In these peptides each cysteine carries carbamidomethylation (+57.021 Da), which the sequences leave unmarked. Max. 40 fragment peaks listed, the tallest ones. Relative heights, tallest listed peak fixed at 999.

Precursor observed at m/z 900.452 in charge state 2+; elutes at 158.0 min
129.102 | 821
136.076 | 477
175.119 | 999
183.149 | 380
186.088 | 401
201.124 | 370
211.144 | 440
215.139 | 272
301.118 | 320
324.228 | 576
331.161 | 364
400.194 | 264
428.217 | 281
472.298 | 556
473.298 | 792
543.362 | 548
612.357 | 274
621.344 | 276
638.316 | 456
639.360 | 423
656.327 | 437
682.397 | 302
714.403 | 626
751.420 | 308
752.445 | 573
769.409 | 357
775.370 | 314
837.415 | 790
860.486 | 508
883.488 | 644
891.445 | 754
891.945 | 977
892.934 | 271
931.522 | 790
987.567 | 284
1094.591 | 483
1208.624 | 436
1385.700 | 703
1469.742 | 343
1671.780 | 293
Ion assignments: 175.12 -> y1, 543.36 -> y5, 860.49 -> y8, 931.52 -> y9, 1094.59 -> y10, 1208.62 -> y11, 1469.74 -> y14, 331.16 -> b3, 891.45 -> precursor-H2O++, 891.95 -> precursor-NH3++, 136.08 -> Y immonium
Leading candidate: KSDGGFNYATTDLAAIR
Assignment confidence: 99%
Modified residues: none
Calculated monoisotopic mass: 1798.8850 Da
Backbone bonds with an ion: 7 of 16
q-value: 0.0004
Precursor neutral mass: 1798.889 Da

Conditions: The sample: organism: Synechococcus; treatment: cyanophage infection. Digestion enzyme: trypsin. These are HCD spectra acquired on Q Exactive.